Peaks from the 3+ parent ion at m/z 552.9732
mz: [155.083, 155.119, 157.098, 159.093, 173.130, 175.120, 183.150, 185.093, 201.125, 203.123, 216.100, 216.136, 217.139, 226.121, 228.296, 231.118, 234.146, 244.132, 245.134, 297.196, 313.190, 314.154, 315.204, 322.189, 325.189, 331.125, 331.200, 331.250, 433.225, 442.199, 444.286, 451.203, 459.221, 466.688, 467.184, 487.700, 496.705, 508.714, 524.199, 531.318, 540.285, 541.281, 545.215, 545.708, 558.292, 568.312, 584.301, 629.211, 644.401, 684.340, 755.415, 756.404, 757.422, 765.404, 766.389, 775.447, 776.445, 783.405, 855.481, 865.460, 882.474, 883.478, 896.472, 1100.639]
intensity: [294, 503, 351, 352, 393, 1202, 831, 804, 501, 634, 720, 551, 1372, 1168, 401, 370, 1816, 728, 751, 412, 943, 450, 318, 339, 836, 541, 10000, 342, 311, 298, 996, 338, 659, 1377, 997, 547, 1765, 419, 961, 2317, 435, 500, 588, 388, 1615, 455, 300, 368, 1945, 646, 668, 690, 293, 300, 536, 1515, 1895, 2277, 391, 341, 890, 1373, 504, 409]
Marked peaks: 234.146 is y2 +SK | 331.200 is y3 +P | 444.286 is y4 +L | 531.318 is y5 +S | 644.401 is y6 +L | 775.447 is y7 +M | 216.100 is b2 +TN | 331.125 is b3 +D | 459.221 is b4 +K | 558.292 is b5 +V | 783.405 is b8 +PGA | 882.474 is b9 +V | 216.136 is y2-H2O | 313.190 is y3-H2O | 157.098 is y3-H2O 2+ | 442.199 is b4-NH3 | 540.285 is b5-H2O | 433.225 is b9-NH3 2+ | 755.415 is a8 | 155.083 is int. PG | 173.130 is int. LS-CO | 185.093 is int. PS | 201.125 is int. LS | 203.123 is int. VM-CO | 217.139 is int. ML-CO | 226.121 is int. PGA | 231.118 is int. VM | 244.132 is int. DK | 245.134 is int. ML | 325.189 is int. VPGA
Suggested sequence: TNDKVPGAVMLSLPSK, 0.99
Modifications: none; Formula: C72H125N19O23S; Mass error: +3.7 ppm; Explained intensity: 63%; Backbone bonds with an ion: 11 of 15; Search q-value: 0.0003; Protein match: Uncharacterized protein (101744109, A0A8R1WIC9); Measured neutral mass: 1655.898 Da

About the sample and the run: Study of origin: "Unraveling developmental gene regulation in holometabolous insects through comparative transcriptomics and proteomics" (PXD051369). Sample species: Bombyx mori. Protease for the digest: trypsin. Mass spectrometer: Orbitrap Exploris 480. Fragmentation method: HCD.